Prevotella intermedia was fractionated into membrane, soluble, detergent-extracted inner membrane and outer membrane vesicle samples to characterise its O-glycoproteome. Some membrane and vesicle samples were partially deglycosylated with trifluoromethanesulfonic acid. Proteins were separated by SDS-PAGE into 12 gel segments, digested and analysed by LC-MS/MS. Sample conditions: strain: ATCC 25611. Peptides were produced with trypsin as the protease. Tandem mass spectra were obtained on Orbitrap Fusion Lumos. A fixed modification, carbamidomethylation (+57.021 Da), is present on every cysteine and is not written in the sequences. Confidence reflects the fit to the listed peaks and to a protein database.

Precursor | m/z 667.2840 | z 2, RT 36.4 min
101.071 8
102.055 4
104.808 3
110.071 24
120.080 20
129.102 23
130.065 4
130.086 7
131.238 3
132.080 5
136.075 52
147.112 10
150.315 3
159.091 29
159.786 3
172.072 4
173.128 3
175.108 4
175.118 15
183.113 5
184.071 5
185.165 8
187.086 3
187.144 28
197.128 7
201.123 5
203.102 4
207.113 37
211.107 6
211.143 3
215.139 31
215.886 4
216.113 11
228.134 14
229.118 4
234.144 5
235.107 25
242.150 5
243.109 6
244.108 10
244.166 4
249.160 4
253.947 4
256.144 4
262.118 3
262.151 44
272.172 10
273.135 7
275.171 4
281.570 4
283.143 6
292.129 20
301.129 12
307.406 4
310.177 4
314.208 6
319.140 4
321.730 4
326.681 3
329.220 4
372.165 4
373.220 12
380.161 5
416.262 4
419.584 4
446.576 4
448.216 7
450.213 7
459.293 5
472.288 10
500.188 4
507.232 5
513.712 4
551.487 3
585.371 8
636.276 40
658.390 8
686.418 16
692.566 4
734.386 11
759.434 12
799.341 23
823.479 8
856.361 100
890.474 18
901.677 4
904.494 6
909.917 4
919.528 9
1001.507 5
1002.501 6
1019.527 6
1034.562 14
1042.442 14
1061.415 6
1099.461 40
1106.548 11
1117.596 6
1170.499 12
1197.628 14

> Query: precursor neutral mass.
Result 1332.553 Da; calc: (m/z − 1.00728) × 2.

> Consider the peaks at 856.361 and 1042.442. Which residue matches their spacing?
Subtraction gives 186.081, which matches the residue mass of tryptophan (W) (186.079).

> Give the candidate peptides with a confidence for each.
{"YAGWGYGMADSR": "confident"}

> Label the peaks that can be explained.
- Y immonium, 136.075
- W immonium, 159.091
- y1, 175.118
- a2, 207.113
- internal GW-CO, 216.113
- b2, 235.107
- internal GW, 244.108
- y2, 262.151
- b3, 292.129
- internal GWG, 301.129
- internal AGWG, 372.165
- y4, 448.216
- y6, 636.276
- y7, 799.341
- y8, 856.361
- y9, 1042.442
- y10, 1099.461
- y11, 1170.499

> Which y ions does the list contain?
y1, y2, y4, y6, y7, y8, y9, y10 and y11.

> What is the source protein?
Uncharacterized protein (CTM53_02350, A0AAJ3RRC2), residues 214 to 225 (not unique: other genes encoding it, 11).

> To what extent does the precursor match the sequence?
The error is -1.7 ppm relative to the theoretical m/z of 667.2851.